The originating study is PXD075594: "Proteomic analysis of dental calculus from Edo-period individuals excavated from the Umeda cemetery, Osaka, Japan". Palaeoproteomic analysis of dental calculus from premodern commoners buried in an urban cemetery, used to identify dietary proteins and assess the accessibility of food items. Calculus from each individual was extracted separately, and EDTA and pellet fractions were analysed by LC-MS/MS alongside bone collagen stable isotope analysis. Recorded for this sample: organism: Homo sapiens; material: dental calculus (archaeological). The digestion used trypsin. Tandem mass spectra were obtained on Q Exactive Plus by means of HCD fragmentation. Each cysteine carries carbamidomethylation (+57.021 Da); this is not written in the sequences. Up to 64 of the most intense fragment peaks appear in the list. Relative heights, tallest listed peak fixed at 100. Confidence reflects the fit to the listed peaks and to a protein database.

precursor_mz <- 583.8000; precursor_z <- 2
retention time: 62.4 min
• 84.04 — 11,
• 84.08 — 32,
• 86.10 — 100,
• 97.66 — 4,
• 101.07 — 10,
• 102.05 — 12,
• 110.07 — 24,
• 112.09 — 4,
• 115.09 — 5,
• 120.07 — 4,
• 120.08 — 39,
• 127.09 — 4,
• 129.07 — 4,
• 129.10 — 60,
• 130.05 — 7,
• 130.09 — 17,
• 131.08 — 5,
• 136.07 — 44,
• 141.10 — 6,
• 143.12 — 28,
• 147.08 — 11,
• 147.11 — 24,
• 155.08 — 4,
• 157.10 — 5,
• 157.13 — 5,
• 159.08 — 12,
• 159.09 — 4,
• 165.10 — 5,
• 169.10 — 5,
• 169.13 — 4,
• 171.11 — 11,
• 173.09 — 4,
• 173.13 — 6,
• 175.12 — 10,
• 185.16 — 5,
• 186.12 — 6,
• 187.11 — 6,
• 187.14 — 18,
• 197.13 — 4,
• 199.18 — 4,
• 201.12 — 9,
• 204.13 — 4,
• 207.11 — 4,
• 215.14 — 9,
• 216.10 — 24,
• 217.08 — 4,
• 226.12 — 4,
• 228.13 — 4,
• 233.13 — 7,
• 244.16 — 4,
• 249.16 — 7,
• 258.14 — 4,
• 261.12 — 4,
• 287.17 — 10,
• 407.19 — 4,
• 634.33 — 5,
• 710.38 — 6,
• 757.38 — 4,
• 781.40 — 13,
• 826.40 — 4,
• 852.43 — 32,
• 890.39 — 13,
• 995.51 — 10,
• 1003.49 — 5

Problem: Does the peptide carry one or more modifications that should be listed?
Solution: No, none.

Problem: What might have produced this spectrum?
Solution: TGGVAFRAPYQ (confidence 0.99)

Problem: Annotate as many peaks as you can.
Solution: imm Q-NH3 84.04, imm Q 101.07, imm R-NH3 112.09, imm F 120.08, y1-H2O 129.07, y1-NH3 130.05, a2 131.08, imm Y 136.07, y1 147.08, b2 159.08, b3 216.10, internal-GVA 228.13, y3 407.19, y5 634.33, y6 781.40, y7 852.43, b10-NH3 1003.49